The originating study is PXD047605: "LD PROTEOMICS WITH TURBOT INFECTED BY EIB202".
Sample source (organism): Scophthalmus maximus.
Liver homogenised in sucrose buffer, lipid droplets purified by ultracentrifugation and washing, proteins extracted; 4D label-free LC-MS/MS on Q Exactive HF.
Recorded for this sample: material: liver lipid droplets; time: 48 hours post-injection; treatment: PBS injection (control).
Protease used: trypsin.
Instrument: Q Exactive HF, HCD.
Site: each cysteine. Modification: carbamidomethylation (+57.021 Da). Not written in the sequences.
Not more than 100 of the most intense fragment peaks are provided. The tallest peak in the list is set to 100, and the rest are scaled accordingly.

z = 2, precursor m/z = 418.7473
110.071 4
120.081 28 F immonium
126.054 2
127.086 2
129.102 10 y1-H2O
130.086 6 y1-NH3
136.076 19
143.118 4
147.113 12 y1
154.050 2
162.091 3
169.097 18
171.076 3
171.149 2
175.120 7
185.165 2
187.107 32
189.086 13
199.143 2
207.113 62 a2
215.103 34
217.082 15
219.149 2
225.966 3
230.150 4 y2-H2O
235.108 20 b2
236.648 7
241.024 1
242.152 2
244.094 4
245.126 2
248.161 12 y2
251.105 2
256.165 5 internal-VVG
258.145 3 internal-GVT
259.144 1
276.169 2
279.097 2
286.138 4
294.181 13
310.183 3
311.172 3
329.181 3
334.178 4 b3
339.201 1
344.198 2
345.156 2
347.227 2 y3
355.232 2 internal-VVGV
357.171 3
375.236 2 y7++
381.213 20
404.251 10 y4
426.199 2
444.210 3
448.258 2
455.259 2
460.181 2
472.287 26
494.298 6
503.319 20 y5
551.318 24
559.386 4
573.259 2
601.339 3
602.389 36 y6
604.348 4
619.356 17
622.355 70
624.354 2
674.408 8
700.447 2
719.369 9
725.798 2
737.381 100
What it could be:
1) SFVVGVTK, 99%
Modified residues: none; Precursor mass error: -0.4 ppm; Matched intensity: 31%; Cleavages seen: 7 of 7; Peptide ends: one end was not made by the enzyme